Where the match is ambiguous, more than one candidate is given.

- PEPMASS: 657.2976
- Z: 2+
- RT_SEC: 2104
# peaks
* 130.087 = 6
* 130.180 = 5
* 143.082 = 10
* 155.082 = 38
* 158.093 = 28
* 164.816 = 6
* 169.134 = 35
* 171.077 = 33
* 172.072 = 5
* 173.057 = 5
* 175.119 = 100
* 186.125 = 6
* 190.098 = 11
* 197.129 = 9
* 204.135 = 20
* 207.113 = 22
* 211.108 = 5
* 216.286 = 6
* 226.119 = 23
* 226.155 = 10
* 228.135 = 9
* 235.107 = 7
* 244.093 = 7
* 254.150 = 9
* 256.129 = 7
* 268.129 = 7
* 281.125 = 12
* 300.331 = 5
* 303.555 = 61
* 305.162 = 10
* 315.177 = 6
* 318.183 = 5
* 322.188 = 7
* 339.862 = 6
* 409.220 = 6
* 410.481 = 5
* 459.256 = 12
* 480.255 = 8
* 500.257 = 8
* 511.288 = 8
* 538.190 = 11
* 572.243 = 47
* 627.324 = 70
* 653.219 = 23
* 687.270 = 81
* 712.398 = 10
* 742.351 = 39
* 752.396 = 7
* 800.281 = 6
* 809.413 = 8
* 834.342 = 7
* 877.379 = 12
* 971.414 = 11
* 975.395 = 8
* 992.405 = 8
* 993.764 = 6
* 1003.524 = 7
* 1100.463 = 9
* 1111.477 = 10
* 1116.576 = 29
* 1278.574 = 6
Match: [Carbamidomethyl]-RENDDFASFR
Posterior probability: 85%
Lower-ranked matches: something unlisted (confidence 15%)
Modifications: carbamidomethylation on the N-terminus | Molecular formula: C55H80N18O20 | Theoretical neutral mass: 1312.5796 Da | Precursor error: +0.8 ppm | From protein: Histidine-rich glycoprotein (hrg, A0A915VF08) | Protein positions: 170-179 | Precursor neutral mass: 1312.581 Da | Residues whose order the peaks leave open: N3-D4
Assignments: y1-NH3 at 158.093 | y1 at 175.119 | internal SF-CO at 207.113 | internal SF at 235.107 | internal EN at 244.093 | y2-NH3 at 305.162 | a2 at 315.177 | y2 at 322.188 | y3 at 409.220 | y4 at 480.255 | b4 at 572.243 | y5 at 627.324 | b5 at 687.270 | y6 at 742.351 | b6 at 834.342 | y8 at 971.414 | b8 at 992.405 | y9 at 1100.463

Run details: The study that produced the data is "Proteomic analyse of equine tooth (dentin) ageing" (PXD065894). Taxonomy: Equus caballus. Experimental condition: material: dentin. Proteins were subjected to digestion with trypsin. Acquisition was done on Q Exactive HF.